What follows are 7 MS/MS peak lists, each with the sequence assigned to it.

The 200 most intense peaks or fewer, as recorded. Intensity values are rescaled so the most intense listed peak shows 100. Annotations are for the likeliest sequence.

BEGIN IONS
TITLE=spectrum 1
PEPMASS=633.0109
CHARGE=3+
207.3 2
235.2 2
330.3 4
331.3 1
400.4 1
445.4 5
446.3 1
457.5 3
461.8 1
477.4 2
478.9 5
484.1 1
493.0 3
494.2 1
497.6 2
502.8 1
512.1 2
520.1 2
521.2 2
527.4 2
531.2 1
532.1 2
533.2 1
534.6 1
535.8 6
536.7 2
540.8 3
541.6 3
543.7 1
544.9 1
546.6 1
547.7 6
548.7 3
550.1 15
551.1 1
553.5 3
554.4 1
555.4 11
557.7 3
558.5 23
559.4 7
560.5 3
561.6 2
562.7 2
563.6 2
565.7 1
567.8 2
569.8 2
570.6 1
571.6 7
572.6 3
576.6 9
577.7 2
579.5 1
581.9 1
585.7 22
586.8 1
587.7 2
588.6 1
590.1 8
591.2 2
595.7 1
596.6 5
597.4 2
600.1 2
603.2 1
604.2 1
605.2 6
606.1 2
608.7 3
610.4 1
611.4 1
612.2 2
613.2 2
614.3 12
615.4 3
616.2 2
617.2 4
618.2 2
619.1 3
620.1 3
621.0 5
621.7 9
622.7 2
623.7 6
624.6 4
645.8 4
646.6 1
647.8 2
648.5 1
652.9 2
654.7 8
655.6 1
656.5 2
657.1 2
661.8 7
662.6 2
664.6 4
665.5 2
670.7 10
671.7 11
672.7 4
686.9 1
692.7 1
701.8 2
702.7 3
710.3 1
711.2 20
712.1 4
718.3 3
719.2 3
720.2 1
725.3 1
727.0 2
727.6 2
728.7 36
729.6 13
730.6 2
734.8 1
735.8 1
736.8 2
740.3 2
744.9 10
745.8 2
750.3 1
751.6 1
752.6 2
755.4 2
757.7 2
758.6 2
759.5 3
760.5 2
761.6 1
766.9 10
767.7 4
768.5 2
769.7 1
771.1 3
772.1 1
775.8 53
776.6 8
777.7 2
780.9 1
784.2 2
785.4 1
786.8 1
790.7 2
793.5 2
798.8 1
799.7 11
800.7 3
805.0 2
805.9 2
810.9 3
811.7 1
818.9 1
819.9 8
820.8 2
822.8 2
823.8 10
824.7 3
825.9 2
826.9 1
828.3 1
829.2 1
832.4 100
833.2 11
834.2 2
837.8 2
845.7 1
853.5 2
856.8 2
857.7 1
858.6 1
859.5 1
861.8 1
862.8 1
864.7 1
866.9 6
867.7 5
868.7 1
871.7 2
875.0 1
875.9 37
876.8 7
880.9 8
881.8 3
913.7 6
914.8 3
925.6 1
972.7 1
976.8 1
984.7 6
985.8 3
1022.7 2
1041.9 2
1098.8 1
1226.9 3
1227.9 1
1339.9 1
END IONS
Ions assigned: y4 at 445.4; y5 +I at 558.5; y6 +L at 671.7; y7 +G at 728.7; y8 +A at 799.7; y12++ at 590.1; y13++ +E at 654.7; y14++ +L at 711.2; y15++ +E at 775.8; y16++ +I at 832.4; y16+++ at 555.4; b2 +FS at 235.2; b4 +IE at 477.4; b10++ at 550.1; b11++ +A at 585.7; b12 +G at 1226.9; b12++ at 614.3; b13++ +L at 670.7; b11-H2O++ at 576.6; a2 at 207.3; y15-H2O++ or y15-NH3++ at 766.9; y17++ or b17++ at 875.9; y4 isotope at 446.3; y5 isotope at 559.4; y6 isotope at 672.7; y7 isotope at 729.6; y8 isotope at 800.7; b12 isotope at 1227.9
Possible identities: {"FSIELEHGANAGLINALK": "99%"}
Calculated monoisotopic mass: 1896.0105 Da | Backbone bonds with an ion: 10 of 17 | Protein: L-ascorbate peroxidase (SELMODRAFT_157825, D8SS55) | Protein positions: 128-145 | Residues whose order the peaks leave open: F1-S2, H7-N10, N15-K18

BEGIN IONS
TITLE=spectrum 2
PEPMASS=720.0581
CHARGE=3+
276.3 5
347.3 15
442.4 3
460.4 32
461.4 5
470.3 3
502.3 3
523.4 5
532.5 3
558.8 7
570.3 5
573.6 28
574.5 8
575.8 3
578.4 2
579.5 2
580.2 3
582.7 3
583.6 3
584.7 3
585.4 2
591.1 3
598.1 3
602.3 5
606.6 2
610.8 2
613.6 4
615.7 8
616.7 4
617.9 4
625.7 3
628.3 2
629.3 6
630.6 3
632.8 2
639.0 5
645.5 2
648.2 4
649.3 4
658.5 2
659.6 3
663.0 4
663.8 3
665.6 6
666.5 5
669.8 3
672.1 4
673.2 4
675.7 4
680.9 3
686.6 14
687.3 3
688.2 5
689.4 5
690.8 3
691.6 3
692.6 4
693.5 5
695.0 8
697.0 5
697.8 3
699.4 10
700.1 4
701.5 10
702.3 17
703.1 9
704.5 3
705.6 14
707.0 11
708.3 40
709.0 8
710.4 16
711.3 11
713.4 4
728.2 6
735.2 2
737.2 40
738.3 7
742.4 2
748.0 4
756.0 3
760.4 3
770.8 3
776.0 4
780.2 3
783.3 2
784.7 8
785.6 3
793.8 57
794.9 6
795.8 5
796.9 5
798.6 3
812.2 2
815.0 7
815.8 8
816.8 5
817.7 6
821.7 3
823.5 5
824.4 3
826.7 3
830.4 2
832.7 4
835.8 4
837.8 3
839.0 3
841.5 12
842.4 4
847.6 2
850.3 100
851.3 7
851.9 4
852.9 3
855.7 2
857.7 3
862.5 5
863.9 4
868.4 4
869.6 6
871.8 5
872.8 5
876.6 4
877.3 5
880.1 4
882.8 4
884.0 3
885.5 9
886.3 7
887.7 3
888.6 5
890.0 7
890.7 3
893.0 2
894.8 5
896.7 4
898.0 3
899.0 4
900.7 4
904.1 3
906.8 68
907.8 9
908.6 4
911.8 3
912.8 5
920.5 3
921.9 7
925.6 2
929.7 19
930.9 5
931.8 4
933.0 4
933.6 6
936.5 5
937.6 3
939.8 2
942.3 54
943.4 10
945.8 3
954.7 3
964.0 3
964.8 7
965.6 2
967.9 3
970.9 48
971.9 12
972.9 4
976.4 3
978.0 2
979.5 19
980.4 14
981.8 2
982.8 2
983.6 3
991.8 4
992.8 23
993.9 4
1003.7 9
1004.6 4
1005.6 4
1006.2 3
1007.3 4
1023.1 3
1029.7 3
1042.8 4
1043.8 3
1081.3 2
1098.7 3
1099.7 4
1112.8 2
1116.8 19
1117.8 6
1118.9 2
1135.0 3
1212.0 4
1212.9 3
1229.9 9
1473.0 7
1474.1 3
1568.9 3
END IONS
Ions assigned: y2 +TR at 276.3; y3 +A at 347.3; y4 +L at 460.4; y5 +L at 573.6; y6 +L at 686.6; y7 +E at 815.8; y8 +N at 929.7; y9 +L at 1042.8; y18++ at 979.5; b9 at 888.6; b10 +D at 1003.7; b11 +I at 1116.8; b12 +L at 1229.9; b12++ at 615.7; b14++ +NE at 737.2; b15++ +L at 793.8; b16++ +L at 850.3; b17++ +L at 906.8; b18++ +A at 942.3; b19++ +T at 992.8; y16-H2O++ at 885.5; y4 isotope at 461.4; y5 isotope at 574.5; y7 isotope at 816.8; b10 isotope at 1004.6; y9 isotope at 1043.8; b11 isotope at 1117.8
Possible identities: {"TVGLETDTADILNELLLATR": "99%"}
Calculated monoisotopic mass: 2157.1529 Da | Backbone bonds with an ion: 12 of 19 | Residues whose order the peaks leave open: T1-V2, G3-A9

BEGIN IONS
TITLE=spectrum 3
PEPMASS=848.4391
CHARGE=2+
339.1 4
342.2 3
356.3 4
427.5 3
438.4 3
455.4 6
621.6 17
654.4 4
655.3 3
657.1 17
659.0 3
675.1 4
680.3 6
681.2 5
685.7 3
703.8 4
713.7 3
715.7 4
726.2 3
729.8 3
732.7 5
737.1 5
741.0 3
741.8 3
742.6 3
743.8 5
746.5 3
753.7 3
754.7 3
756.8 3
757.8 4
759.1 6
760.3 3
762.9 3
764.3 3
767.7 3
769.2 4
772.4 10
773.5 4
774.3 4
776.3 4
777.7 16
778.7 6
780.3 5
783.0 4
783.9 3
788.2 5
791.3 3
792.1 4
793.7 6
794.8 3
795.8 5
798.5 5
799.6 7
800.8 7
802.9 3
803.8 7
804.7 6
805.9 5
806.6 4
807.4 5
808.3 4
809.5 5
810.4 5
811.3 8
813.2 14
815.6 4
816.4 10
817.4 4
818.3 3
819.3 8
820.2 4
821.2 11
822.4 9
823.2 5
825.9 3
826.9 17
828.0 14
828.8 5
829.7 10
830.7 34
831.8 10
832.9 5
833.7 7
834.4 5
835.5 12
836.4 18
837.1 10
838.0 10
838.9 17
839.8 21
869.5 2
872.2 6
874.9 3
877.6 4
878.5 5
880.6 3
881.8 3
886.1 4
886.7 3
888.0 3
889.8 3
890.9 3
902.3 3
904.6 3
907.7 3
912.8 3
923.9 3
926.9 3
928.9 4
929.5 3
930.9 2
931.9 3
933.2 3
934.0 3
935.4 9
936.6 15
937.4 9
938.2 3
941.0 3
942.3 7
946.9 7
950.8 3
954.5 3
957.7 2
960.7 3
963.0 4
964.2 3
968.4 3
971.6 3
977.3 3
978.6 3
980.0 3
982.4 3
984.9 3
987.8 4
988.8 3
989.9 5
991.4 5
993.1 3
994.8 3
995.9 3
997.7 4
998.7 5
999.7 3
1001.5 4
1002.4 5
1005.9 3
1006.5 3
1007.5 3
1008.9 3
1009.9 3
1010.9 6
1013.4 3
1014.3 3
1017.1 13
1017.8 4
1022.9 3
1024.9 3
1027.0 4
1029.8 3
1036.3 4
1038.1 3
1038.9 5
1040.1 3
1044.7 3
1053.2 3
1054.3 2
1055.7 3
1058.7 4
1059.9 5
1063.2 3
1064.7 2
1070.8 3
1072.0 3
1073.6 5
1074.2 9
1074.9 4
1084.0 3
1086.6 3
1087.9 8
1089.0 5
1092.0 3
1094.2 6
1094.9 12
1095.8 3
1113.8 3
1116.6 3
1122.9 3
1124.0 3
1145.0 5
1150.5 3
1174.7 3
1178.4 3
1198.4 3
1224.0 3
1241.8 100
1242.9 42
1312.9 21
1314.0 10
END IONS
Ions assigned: y12 at 1241.8; y12++ at 621.6; y13 +A at 1312.9; y13++ at 657.1; b9 at 819.3; p-H2O++ at 839.8; b9 isotope at 820.2; y12 isotope at 1242.9; y13 isotope at 1314.0
Possible identities: {"VNGIAPGPIADTAGWEK": "90%"}
Calculated monoisotopic mass: 1694.8628 Da | Backbone bonds with an ion: 3 of 16 | Residues whose order the peaks leave open: V1-I4, P6-I9, A10-K17

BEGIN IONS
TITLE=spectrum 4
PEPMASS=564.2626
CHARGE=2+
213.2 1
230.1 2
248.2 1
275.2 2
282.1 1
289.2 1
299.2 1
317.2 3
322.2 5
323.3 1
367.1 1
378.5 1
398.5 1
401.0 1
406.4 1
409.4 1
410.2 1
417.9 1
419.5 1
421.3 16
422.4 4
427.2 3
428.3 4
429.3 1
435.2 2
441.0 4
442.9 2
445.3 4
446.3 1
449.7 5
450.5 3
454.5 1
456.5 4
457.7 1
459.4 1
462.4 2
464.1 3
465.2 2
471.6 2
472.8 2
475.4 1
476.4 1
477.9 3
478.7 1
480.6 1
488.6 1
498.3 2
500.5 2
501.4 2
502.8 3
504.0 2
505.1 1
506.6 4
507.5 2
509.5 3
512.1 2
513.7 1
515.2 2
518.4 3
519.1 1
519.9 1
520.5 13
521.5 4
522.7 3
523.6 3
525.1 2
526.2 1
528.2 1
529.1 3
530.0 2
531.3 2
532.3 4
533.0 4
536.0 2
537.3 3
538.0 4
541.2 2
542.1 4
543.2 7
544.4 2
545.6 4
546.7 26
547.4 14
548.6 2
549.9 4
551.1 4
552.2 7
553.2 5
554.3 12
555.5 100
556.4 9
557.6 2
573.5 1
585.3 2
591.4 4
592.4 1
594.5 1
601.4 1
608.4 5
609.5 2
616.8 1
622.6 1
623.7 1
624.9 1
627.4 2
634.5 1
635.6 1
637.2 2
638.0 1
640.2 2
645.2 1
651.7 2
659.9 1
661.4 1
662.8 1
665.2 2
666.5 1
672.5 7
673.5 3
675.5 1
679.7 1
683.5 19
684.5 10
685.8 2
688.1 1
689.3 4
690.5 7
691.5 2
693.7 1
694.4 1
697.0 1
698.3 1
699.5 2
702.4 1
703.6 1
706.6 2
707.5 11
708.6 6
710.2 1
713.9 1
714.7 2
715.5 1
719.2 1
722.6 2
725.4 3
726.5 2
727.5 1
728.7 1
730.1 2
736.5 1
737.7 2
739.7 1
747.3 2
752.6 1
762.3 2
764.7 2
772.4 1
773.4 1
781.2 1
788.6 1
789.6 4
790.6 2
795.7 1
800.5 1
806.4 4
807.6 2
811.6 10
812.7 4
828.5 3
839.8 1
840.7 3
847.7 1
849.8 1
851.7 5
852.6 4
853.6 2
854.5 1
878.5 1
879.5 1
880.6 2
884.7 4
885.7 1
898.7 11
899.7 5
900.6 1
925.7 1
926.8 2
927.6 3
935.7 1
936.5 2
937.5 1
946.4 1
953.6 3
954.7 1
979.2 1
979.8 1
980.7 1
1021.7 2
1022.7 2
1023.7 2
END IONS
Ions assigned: y2 +M(+15.99)R at 322.2; y3 +V at 421.3; y4 +V at 520.5; y5 +Y at 683.5; y6 +Q at 811.6; y7 +S at 898.7; b2 +DN at 230.1; b3 +S at 317.2; b4 +Q at 445.3; b5 +Y at 608.4; b6 +V at 707.5; b8 +VM(+15.99) at 953.6; b4-H2O at 427.2; b4-NH3 at 428.3; b5-NH3 at 591.4; b7-NH3 at 789.6; p-H2O++ at 555.5; y3 isotope at 422.4; b4-NH3 isotope at 429.3; b4 isotope at 446.3; y4 isotope at 521.5; b5-NH3 isotope at 592.4; b5 isotope at 609.5; y5 isotope at 684.5; b6 isotope at 708.6; b7-NH3 isotope at 790.6; y6 isotope at 812.7; y7 isotope at 899.7; b8 isotope at 954.7
Possible identities: {"DNSQYVVM(+15.99)R": "99%"}
Calculated monoisotopic mass: 1126.5077 Da | Backbone bonds with an ion: 7 of 8 | Residues whose order the peaks leave open: D1-N2

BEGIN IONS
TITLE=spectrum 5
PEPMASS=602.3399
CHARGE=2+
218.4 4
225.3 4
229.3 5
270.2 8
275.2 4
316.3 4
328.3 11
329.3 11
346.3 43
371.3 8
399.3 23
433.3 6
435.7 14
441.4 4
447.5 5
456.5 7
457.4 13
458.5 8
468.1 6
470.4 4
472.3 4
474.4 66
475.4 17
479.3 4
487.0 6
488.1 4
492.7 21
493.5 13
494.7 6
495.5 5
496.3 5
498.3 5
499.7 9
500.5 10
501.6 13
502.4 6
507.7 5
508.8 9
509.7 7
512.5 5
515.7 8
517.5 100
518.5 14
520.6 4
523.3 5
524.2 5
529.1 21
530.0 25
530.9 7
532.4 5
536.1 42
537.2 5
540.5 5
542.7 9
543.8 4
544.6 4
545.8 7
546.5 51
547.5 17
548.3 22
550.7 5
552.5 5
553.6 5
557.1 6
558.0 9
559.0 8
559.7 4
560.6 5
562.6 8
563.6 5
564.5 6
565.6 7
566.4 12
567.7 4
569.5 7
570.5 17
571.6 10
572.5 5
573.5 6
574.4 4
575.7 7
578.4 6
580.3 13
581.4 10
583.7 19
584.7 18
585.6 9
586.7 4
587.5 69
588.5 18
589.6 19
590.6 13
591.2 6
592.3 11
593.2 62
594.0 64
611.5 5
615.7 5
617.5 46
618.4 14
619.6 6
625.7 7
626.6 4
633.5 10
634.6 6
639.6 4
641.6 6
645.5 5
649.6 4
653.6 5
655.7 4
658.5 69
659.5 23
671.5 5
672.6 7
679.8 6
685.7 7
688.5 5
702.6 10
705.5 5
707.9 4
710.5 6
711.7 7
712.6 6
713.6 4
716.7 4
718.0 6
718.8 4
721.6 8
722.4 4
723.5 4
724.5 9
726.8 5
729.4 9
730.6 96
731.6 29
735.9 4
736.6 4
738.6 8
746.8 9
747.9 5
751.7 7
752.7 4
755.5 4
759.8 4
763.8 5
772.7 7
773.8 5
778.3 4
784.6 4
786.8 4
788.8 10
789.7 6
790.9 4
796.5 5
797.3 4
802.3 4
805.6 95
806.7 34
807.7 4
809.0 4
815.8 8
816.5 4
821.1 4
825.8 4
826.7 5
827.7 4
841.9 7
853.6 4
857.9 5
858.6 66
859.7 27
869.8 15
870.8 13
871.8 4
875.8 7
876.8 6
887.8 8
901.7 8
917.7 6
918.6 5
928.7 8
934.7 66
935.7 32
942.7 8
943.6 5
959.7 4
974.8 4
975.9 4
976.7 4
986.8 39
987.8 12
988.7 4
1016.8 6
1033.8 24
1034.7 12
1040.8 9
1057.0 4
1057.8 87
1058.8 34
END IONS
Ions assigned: y2 +AK at 218.4; y3 +Q at 346.3; y4 +Q at 474.4; y5 +L at 587.5; y6 +A at 658.5; y7 +F at 805.6; y8 +E at 934.7; y9 +V at 1033.8; y9++ at 517.5; b3 +GIV at 270.2; b4 +E at 399.3; b5 +F at 546.5; b6 +A at 617.5; b7 +L at 730.6; b8 +Q at 858.6; b9 +Q at 986.8; b10 +A at 1057.8; y5-NH3 at 570.5; p-H2O++ at 593.2; y4 isotope at 475.4; b5 isotope at 547.5; y5 isotope at 588.5; b6 isotope at 618.4; y6 isotope at 659.5; b7 isotope at 731.6; y7 isotope at 806.7; b8 isotope at 859.7; y8 isotope at 935.7; b9 isotope at 987.8; y9 isotope at 1034.7; b10 isotope at 1058.8
Possible identities: {"GIVEFALQQAK": "99%"}
Calculated monoisotopic mass: 1202.6659 Da | Backbone bonds with an ion: 9 of 10 | Residues whose order the peaks leave open: G1-I2

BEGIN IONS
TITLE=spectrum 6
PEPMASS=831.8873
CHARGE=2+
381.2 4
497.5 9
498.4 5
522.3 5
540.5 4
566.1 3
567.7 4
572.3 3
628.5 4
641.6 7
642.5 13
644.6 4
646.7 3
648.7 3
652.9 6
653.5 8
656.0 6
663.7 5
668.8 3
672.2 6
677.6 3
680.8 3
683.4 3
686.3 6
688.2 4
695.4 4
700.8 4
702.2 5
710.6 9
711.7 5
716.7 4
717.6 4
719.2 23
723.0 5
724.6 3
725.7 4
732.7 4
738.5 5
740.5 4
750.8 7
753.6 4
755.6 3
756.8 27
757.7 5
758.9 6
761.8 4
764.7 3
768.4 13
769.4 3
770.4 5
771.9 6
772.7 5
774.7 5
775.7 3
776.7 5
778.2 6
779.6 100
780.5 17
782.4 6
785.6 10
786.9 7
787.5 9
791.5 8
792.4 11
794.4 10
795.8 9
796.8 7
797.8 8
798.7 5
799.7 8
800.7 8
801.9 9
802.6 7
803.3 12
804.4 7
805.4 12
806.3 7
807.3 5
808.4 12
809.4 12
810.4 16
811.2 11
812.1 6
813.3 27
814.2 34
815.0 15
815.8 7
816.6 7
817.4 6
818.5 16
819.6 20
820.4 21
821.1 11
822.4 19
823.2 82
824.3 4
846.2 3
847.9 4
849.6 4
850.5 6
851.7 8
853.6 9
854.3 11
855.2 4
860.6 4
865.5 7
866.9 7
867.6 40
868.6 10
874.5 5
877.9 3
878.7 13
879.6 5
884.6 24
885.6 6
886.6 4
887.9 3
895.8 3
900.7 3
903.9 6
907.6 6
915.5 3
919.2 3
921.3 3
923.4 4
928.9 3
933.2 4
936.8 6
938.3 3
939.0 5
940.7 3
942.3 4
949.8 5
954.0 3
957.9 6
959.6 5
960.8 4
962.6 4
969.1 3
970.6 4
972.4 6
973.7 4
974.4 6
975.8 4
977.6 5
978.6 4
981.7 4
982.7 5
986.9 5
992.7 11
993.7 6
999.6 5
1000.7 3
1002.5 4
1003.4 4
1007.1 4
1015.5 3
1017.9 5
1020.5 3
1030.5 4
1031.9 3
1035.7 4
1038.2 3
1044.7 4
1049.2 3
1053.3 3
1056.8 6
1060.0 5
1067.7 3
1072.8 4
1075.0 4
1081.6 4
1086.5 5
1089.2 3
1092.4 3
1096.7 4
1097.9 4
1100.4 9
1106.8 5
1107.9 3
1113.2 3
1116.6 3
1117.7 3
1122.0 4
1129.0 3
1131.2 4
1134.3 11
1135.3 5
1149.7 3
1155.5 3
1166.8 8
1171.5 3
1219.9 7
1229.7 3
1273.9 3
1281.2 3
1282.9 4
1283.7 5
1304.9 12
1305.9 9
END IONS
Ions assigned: y7 at 779.6; y8 +V at 878.7; y9 +N at 992.7; y12 +PTN at 1304.9; y13++ +D at 710.6; b7 at 785.6; b8 +V at 884.6; b9 +P at 981.7; b10 +D at 1096.7; b6-H2O at 653.5; b8-NH3 at 867.6; p-H2O++ at 823.2; y7 isotope at 780.5; b8-NH3 isotope at 868.6; y8 isotope at 879.6; b8 isotope at 885.6; y9 isotope at 993.7; y12 isotope at 1305.9
Possible identities: {"QDDPTNNVPDSVFSK": "90%"}
Calculated monoisotopic mass: 1661.7533 Da | Backbone bonds with an ion: 7 of 14 | Protein: phenylalanine--tRNA ligase (SELMODRAFT_165422, D8QUH7) | Protein positions: 63-77 | Residues whose order the peaks leave open: Q1-D2, P4-N6, S11-K15

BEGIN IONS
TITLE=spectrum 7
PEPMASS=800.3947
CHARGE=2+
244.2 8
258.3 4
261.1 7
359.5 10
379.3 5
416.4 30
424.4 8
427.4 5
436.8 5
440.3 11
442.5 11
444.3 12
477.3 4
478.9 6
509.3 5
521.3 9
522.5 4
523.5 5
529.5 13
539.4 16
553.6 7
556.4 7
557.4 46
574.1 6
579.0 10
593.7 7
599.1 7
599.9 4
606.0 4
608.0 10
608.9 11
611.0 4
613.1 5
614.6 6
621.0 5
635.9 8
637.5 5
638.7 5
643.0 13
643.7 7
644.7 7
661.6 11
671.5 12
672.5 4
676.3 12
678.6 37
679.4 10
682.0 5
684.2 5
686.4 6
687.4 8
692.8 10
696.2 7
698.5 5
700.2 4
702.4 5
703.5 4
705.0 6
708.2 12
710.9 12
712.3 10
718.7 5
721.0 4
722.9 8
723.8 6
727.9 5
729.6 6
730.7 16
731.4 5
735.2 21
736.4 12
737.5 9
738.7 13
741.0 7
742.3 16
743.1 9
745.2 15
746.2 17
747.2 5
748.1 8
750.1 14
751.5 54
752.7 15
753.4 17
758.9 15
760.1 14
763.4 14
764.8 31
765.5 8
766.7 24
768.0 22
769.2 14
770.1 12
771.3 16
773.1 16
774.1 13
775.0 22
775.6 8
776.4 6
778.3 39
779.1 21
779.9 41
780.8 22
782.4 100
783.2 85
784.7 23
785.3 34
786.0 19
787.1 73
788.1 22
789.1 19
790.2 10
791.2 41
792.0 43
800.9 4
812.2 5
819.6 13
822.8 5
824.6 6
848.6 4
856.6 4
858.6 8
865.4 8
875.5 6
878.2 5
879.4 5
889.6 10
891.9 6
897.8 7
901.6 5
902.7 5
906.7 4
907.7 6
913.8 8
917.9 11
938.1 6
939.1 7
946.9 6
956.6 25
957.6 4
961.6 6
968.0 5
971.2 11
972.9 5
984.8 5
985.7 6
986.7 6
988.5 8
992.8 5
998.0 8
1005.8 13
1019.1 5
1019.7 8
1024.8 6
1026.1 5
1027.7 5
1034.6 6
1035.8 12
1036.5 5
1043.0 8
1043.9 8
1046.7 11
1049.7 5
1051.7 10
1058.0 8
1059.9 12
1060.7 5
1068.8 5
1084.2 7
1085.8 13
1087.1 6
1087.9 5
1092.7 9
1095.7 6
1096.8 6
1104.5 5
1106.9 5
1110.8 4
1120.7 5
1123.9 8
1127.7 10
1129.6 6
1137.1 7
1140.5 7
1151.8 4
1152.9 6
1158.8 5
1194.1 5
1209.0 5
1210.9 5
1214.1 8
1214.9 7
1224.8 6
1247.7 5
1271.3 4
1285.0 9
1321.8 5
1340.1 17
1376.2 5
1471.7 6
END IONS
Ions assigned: y3 +GGK at 261.1; y9 at 819.6; y10 +H at 956.6; y12++ +AE at 579.0; y14++ +AG at 643.0; y15++ +A at 678.6; b5 at 444.3; b8-H2O at 763.4; p-H2O++ at 791.2; y10 isotope at 957.6
Possible identities: {"MLAAGAEHTAAVTDGGK": "90%"}
Calculated monoisotopic mass: 1598.7723 Da | Backbone bonds with an ion: 6 of 16 | Protein: RCC1-like domain-containing protein (SELMODRAFT_438355, D8QXD9) | Protein positions: 166-182 | Residues whose order the peaks leave open: M1-L2, A4-G5, A6-E7, T9-D14, G15-K17

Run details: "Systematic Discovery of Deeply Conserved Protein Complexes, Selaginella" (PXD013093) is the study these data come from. The sample was sourced from Selaginella moellendorffii. The digest was prepared with trypsin. Analysis was carried out on Orbitrap Fusion Lumos. Expect fragment mass errors of up to 0.5 m/z.